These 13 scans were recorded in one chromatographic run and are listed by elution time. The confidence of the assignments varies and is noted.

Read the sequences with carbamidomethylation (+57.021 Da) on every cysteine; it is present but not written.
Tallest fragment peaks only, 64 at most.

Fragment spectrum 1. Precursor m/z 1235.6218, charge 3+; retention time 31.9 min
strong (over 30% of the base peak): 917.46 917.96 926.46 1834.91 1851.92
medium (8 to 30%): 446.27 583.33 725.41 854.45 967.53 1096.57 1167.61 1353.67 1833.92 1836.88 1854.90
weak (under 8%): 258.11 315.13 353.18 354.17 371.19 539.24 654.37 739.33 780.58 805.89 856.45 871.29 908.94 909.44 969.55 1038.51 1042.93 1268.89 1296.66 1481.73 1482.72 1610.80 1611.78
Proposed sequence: unassigned

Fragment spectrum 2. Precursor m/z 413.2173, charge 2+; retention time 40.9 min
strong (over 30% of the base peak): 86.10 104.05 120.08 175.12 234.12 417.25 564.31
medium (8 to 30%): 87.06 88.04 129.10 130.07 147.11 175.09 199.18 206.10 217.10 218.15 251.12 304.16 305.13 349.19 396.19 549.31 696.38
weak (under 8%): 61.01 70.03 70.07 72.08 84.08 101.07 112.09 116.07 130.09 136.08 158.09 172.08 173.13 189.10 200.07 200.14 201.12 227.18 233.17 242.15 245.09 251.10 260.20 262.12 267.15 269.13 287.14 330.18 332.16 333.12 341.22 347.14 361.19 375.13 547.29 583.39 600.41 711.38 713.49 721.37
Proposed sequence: NFFAAQK [leaning, 65%]; alternatively NFFAQAK [doubtful, 30%]
The order of two neighbouring residues is in doubt.
Fragment matches, taking the likeliest candidate:
mz,ion
84.08,imm(K-NH3)
87.06,a1
101.07,imm(Q)
120.08,imm(F)
129.10,y1-H2O
130.09,y1-NH3
147.11,y1
234.12,a2
245.09,b2-NH3
262.12,b2
417.25,y4
547.29,y5-NH3
564.31,y5
711.38,y6

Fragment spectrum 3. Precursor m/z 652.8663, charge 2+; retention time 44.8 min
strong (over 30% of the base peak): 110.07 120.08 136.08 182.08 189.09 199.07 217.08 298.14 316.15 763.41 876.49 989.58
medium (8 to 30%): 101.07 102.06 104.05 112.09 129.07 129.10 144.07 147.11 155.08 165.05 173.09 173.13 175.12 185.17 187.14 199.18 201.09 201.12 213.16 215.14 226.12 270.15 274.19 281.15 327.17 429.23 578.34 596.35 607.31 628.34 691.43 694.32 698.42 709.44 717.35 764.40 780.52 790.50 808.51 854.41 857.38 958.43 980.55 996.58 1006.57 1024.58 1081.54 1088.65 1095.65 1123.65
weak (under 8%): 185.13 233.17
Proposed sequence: DTVLIRPQTVY [confident, 99%]
Precursor mass error: +3.4 ppm
Fragment matches:
mz,ion
101.07,imm(Q)
112.09,imm(R-NH3)
136.08,imm(Y)
173.13,internal TV-CO
182.08,y1
185.17,internal VL-CO
189.09,a2
199.07,b2-H2O
201.12,internal TV
213.16,internal VL
217.08,b2
226.12,internal PQ
281.15,y2
298.14,b3-H2O
316.15,b3
327.17,internal PQT
429.23,b4
607.31,y5
698.42,b6
763.41,y6
876.49,y7
989.58,y8
996.58,a9
1006.57,b9-H2O
1024.58,b9
1088.65,y9
1095.65,a10
1123.65,b10

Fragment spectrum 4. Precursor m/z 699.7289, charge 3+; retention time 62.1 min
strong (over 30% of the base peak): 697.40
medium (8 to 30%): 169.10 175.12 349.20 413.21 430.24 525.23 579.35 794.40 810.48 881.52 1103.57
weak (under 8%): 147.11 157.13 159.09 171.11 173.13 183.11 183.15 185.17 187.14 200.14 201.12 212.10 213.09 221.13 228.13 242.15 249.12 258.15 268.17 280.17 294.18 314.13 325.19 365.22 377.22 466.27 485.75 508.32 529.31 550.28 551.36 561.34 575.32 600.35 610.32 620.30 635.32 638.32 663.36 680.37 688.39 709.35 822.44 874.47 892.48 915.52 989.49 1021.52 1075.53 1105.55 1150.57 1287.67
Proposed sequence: APPVTLPDTPNIALPAVPASR [confident, 99%]
Precursor mass error: +0.9 ppm
Fragment matches:
mz,ion
169.10,b2
171.11,internal AV
173.13,internal VT-CO
175.12,y1
183.11,internal VT-H2O
200.14,internal NI-CO
201.12,internal VT
212.10,internal PN
213.09,internal PD
228.13,internal NI
268.17,internal PAV
294.18,internal PPV
314.13,internal PDT
325.19,internal PNI
349.20,y7++
365.22,b4
413.21,y4-NH3
430.24,y4
466.27,b5
525.23,internal PDTPN
529.31,y5
561.34,b6-H2O
579.35,b6
600.35,y6
638.32,internal PDTPNI
680.37,y7-NH3
697.40,y7
810.48,y8
874.47,b9-H2O
881.52,y9
892.48,b9
1103.57,b11

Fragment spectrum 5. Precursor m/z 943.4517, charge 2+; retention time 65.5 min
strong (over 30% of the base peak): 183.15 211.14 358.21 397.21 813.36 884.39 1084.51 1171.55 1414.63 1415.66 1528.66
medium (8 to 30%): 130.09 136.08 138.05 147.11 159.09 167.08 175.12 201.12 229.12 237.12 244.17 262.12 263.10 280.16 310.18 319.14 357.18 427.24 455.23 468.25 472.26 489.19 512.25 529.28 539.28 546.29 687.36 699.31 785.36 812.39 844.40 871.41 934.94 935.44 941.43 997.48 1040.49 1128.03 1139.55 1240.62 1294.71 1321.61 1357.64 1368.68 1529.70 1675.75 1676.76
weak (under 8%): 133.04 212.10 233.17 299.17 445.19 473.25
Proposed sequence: PLFNGWSSLANCAASYK [confident, 99%]
Precursor mass error: +3.2 ppm
Fragment matches:
mz,ion
130.09,y1-NH3
133.04,imm(C(cam))
136.08,imm(Y)
147.11,y1
159.09,imm(W)
183.15,a2
201.12,internal SL
211.14,b2
262.12,internal FN
299.17,internal LAN
310.18,y2
319.14,internal FNG
358.21,b3
397.21,y3
455.23,b4-NH3
468.25,y4
472.26,b4
512.25,b5-NH3
529.28,b5
539.28,y5
699.31,y6
785.36,b7-NH3
813.36,y7
871.41,b8-H2O
884.39,y8
934.94,precursor-NH3++
935.44,precursor-NH3++ isotope
997.48,y9
1084.51,y10
1171.55,y11
1414.63,y13
1675.75,y15
1676.76,y15 isotope

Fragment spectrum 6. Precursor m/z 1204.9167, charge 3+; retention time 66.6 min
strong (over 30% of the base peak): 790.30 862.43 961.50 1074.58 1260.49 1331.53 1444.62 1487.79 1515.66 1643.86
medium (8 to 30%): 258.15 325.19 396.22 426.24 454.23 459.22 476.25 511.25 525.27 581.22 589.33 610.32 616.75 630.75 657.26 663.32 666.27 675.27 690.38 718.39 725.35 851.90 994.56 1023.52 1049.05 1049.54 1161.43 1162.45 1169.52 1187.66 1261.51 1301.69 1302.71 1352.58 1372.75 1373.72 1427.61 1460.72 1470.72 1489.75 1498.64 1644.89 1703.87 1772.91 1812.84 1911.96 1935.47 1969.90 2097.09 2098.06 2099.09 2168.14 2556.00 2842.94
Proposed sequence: YTADSHDPCNVAIAPNLEGVDANLLVGDTLSNQK as its M+1 isotope [fairly confident, 95%]
Fragment matches:
mz,ion
258.15,y2-NH3
325.19,internal PNL
396.22,internal IAPN
454.23,internal PNLE
459.22,y4-NH3
476.25,y4
511.25,internal PNLEG
581.22,b10++
589.33,y5
610.32,internal PNLEGV
630.75,b11++
657.26,b6-H2O
666.27,b12++
675.27,b6
690.38,y6
790.30,b7
862.43,y8
961.50,y9
1049.05,y20++
1074.58,y10
1161.43,b10
1187.66,y11
1260.49,b11
1301.69,y12
1331.53,b12
1372.75,y13
1427.61,b13-NH3
1444.62,b13
1460.72,y28-NH3++
1470.72,y14-NH3
1487.79,y14
1498.64,b14-NH3
1515.66,b14
1643.86,y16
1772.91,y17
2097.09,y20
2168.14,y21

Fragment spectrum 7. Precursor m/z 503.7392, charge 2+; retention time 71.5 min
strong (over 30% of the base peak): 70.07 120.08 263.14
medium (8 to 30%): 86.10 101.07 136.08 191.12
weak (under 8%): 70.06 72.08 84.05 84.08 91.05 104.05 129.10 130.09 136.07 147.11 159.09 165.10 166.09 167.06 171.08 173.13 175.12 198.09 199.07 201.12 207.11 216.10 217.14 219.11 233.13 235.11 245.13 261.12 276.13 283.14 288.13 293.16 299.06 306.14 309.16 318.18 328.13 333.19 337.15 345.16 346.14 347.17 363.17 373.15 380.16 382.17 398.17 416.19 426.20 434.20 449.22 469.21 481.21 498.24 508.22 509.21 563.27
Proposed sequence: AFQSFYPF [confident, 99%]
Precursor mass error: +4.2 ppm
Fragment matches:
mz,ion
70.07,imm(P)
84.05,imm(Q-NH3)
101.07,imm(Q)
120.08,imm(F)
136.08,imm(Y)
166.09,y1
191.12,a2
198.09,internal QS-H2O
207.11,internal SF-CO
216.10,internal QS
219.11,b2
233.13,internal YP-CO
235.11,internal SF
245.13,y2-H2O
261.12,internal YP
263.14,y2
276.13,internal FQ
345.16,internal FQS-H2O
347.17,b3
363.17,internal FQS
380.16,internal SFY-H2O
398.17,internal SFY
416.19,b4-H2O
426.20,y3
434.20,b4
563.27,b5-H2O

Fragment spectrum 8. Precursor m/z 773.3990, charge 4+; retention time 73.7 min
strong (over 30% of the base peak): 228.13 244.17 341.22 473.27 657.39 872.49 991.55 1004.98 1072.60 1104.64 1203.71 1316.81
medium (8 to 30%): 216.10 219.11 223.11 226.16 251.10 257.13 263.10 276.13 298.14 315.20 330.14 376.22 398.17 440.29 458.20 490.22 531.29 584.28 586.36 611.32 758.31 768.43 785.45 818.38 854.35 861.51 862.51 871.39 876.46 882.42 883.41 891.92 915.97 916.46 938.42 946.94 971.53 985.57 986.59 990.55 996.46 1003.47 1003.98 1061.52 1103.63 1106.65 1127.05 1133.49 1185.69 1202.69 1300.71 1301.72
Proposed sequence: SYFFPHLAHYLASNDELLVNNIAQANK as its M+1 isotope [leaning, 75%]; alternatively anything else [doubtful, 25%]
Fragment matches:
mz,ion
223.11,a2
251.10,b2
398.17,b3
531.29,y5
882.42,b15++
938.42,b16-NH3++
946.94,b16++
971.53,y9
1003.47,b17++
1003.98,b17++ isotope

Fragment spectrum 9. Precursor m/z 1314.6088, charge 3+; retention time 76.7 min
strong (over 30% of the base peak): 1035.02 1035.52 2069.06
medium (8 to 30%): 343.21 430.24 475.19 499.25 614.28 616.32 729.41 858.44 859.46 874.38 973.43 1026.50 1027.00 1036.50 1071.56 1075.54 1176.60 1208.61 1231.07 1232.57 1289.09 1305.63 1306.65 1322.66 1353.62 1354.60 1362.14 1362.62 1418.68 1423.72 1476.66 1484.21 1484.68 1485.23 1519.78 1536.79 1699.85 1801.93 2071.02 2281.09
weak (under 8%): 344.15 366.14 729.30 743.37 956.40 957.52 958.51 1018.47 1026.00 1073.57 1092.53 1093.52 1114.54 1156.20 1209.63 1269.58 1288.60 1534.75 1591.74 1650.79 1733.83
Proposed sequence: MLDDPTSNVMIFDNYDPGNTYITNHNVELWSPAR as its M+2 isotope [fairly confident, 95%]
Fragment matches:
mz,ion
343.21,y3
344.15,internal LDD
430.24,y4
475.19,b4
499.25,internal PTSNV
616.32,y5
729.41,y6
858.44,y7
874.38,b8
956.40,b9-NH3
957.52,y8
973.43,b9
1026.00,y18-H2O++
1026.50,y18-NH3++
1027.00,y18-NH3++ isotope
1035.02,y18++
1035.52,y18++ isotope
1071.56,y9
1092.53,y19++
1208.61,y10
1231.07,y21++
1288.60,y22++
1289.09,y22++ isotope
1305.63,y11-NH3
1322.66,y11
1353.62,y23-NH3++
1362.14,y23++
1418.68,y24++
1423.72,y12
1484.21,y25++
1519.78,y13-NH3
1536.79,y13
1699.85,y14

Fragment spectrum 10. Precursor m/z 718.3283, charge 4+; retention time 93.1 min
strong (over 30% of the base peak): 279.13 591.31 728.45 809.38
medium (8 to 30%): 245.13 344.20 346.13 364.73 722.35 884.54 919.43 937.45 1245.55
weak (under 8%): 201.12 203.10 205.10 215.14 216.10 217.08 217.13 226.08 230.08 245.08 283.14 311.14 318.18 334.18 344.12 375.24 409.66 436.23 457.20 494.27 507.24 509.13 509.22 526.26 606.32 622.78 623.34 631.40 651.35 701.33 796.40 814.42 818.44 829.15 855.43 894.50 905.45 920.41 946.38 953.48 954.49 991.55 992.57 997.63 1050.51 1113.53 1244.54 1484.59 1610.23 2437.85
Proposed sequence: NDNLIHFVCMTTEDEIQSMSESLR as its M+1 isotope [confident, 99%]
Fragment matches:
mz,ion
230.08,b2
344.12,b3
346.13,internal TED
375.24,y3
457.20,b4
591.31,y5
622.78,b10++
722.35,y6
809.38,y7
919.43,y8-H2O
920.41,y8-NH3
937.45,y8
953.48,b8
1050.51,y9
1113.53,b9
1244.54,b10
1245.55,b10 isotope

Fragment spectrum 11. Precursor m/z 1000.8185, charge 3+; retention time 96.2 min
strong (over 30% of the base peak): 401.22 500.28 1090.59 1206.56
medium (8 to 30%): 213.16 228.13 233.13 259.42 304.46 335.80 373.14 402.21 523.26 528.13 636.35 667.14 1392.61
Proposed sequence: VLVFEDSYNGVLSALDAGMQCVMVPER as its M+1 isotope [tentative, 55%]; alternatively VLVFEDSYN(deam)GVLSALDAGMQCVMVPER [doubtful, 5%]; alternatively anything else [tentative, 40%]
A deamidated peptide is hard to tell from a heavier isotope of the unmodified one.
Fragment matches, taking the likeliest candidate:
mz,ion
213.16,b2
401.22,y3
500.28,y4
1206.56,y10
1392.61,y12

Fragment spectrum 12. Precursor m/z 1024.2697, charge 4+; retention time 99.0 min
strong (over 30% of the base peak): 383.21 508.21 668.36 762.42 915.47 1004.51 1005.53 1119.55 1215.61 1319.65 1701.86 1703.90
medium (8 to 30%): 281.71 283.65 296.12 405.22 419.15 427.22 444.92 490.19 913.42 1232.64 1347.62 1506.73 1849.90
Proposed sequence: DASYAYQLGTAGANLNPSELLQIPVWSLDGNAACASLLK as its M+2 isotope [tentative, 55%]; alternatively anything else [tentative, 45%]
Fragment matches:
mz,ion
383.21,internal PVW
419.15,b4-H2O
427.22,internal PSEL
490.19,b5-H2O
508.21,b5
668.36,internal PSELLQ
762.42,y7
1004.51,y10
1119.55,y11
1215.61,y12-NH3
1232.64,y12
1319.65,y13
1701.86,y16

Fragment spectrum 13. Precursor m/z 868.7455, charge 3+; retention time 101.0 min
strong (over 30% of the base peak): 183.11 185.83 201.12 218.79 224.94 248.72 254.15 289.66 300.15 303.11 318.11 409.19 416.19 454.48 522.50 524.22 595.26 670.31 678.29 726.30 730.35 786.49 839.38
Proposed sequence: LCAAPFYAENVEVAEVLMADMMK as its M+2 isotope [fairly confident, 90%]
Fragment matches:
mz,ion
300.15,internal EVA
303.11,internal CAA
318.11,internal MAD
409.19,y3
416.19,b4
524.22,y4
595.26,y5
726.30,y6
839.38,y7

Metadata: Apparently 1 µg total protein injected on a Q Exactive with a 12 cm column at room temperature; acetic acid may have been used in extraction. Proteins were digested with trypsin. Spectra were acquired by HCD fragmentation.